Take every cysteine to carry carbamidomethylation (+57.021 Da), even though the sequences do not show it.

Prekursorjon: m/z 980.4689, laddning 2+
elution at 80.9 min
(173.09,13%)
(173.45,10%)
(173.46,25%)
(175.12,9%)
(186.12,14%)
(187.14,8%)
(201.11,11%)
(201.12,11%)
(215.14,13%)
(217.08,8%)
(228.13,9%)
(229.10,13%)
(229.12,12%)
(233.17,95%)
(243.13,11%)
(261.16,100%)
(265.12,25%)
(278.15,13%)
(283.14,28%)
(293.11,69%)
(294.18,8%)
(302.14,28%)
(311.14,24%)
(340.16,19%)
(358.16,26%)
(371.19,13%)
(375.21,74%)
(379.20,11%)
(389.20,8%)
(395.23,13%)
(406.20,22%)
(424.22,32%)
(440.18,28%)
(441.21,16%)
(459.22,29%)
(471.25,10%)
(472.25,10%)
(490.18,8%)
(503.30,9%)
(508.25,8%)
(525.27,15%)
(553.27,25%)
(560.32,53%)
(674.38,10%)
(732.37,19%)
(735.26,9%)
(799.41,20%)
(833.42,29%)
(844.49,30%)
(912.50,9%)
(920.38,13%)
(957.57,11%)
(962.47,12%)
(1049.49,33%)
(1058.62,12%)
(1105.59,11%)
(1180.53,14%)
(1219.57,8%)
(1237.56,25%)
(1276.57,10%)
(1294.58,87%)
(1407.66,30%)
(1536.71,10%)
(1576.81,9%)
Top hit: LFYELGGMSETGDGKPMK - very strong, 99%
Mods: none; Elemental formula: C86H134N20O28S2; Monoisotopic mass: 1958.9118 Da; Precursor error: +5.8 ppm; Matched intensity: 69%; Backbone bonds with an ion: 14 of 17; Protein: Putative iron-sulfur cluster-binding protein (HMPREF0397_1653, D5REL8); Protein's organism: Fusobacterium nucleatum
Ion assignments:
m/z 261.16: b2
m/z 233.17: a2
m/z 1294.58: y13
m/z 375.21: y3
m/z 293.11: int. YE
m/z 560.32: y5
m/z 1049.49: y10
m/z 424.22: b3
m/z 1407.66: y14
m/z 833.42: y8
m/z 283.14: int. FY-CO
m/z 440.18: int. FYE
m/z 1237.56: y12
m/z 553.27: b4
m/z 265.12: int. YE-CO
m/z 311.14: int. FY
m/z 406.20: int. YEL
m/z 732.37: y7
m/z 525.27: a4
m/z 186.12: int. GK
m/z 1180.53: y11
m/z 229.10: int. PM
m/z 278.15: y2
m/z 215.14: int. EL-CO
m/z 962.47: y9
m/z 243.13: int. EL
m/z 201.11: int. PM-CO
m/z 1536.71: y15
m/z 1276.57: y13-H2O
m/z 228.13: int. LGG
m/z 503.30: y4
m/z 217.08: int. SE

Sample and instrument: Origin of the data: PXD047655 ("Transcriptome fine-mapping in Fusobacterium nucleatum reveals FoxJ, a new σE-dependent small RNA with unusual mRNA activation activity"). Derived from Fusobacterium nucleatum subsp. nucleatum ATCC 23726. Sample details: strain: ATCC 23726; material: cells; genome: NZ_CP028109.1. Digestion was done with trypsin. Mass spectrometer Orbitrap Fusion, fragmentation HCD.